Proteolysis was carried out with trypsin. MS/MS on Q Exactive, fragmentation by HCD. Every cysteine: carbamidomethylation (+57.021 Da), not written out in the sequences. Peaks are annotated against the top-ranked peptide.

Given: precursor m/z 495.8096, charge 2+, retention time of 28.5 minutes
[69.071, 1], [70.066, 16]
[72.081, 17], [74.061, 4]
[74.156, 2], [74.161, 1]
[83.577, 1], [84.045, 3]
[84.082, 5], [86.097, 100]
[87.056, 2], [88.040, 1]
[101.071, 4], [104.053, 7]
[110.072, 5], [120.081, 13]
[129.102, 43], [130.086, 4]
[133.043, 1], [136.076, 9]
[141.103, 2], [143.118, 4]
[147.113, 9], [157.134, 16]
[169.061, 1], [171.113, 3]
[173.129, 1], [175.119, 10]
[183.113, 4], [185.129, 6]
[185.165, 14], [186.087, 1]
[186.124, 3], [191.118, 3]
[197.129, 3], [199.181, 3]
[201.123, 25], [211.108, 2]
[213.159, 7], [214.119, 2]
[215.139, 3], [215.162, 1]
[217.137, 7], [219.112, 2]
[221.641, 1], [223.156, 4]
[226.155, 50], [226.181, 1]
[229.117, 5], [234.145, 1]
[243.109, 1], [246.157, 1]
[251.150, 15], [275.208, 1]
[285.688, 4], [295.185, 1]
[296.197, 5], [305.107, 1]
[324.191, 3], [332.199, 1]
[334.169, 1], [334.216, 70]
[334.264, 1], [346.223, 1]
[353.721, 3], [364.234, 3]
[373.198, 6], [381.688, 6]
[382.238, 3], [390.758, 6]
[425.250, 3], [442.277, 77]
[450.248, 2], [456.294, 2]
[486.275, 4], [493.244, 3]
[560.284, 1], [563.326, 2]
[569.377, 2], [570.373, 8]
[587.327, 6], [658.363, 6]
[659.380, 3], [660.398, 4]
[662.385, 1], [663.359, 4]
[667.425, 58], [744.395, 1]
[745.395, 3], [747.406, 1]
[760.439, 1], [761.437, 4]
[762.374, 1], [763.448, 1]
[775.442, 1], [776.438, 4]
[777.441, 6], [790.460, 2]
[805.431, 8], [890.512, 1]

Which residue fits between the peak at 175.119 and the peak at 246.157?
Measured gap 71.038 versus residue mass 71.037: a match to alanine (A).

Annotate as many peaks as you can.
70.066 is imm. P; 72.081 is imm. V; 84.045 is a1; 84.082 is imm. K-NH3; 86.097 is imm. L/I; 101.071 is imm. Q; 143.118 is VA-CO internal; 171.113 is VA internal; 175.119 is y1; 183.113 is a2; 185.165 is VI-CO internal; 197.129 is PV internal; 211.108 is b2; 213.159 is VI internal; 221.641 is y4++; 226.155 is PK internal; 246.157 is y2; 285.688 is y5++; 296.197 is a3; 324.191 is b3; 334.216 is y6++; 364.234 is b7-H2O++; 390.758 is y7++; 425.250 is y4-NH3; 442.277 is y4; 570.373 is y5; 667.425 is y6

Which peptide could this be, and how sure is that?
#1 [Gln->pyro-Glu]-QVIPKPVAR (probable)